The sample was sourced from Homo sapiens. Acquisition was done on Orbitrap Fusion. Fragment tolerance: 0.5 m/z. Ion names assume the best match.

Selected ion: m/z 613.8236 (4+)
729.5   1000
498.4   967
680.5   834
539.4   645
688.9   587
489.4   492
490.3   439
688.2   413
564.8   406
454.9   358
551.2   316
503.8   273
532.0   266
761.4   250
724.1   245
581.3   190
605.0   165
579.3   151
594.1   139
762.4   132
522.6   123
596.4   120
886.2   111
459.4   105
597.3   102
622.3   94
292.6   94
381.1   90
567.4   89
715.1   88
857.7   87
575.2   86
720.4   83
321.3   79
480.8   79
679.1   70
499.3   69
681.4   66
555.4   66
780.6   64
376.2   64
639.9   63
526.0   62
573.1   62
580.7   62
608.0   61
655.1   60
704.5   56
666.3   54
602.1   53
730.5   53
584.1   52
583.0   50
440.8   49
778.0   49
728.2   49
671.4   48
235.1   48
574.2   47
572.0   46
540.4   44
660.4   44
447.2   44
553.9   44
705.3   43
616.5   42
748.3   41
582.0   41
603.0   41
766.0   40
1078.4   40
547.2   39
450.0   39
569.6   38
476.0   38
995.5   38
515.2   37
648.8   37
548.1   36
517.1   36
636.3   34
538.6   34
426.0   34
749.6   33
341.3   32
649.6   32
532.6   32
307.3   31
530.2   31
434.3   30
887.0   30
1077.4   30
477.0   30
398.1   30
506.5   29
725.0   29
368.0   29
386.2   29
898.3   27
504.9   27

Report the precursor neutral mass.
2451.265 Da, from (m/z − 1.00728) × 4.

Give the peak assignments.
292.6 is b3-98^2+, 321.3 is b4-98^2+, 376.2 is y1, 386.2 is b1, 454.9 is b7-98^2+, 459.4 is y11^3+, 498.4 is y7^2+ or b2-17, 503.8 is b7^2+, 551.2 is b15-98^3+, 564.8 is b14^3+, 567.4 is b10-98^2+, 680.5 is b12-98^2+, 688.9 is y11^2+, 704.5 is y4, 715.1 is y12-18^2+, 720.4 is b12-18^2+, 724.1 is y12^2+, 729.5 is b12^2+, 761.4 is y5, 762.4 is y5 M+1, 857.7 is y15^2+, 886.2 is y16^2+, 995.5 is y7, 1077.4 is b8

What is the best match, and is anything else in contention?
  (tmt)-RES(ph)GPGIAPGPEPHGLTNK(tmt) (confident)

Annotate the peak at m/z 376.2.
The peak at m/z 376.2 is y1: the last residue (K), charge 1+.

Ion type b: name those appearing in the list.
b1, b7, b8, b12 and b14.

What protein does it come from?
Receptor tyrosine-protein kinase erbB-3 (ERBB3, P21860), residues 980 to 998.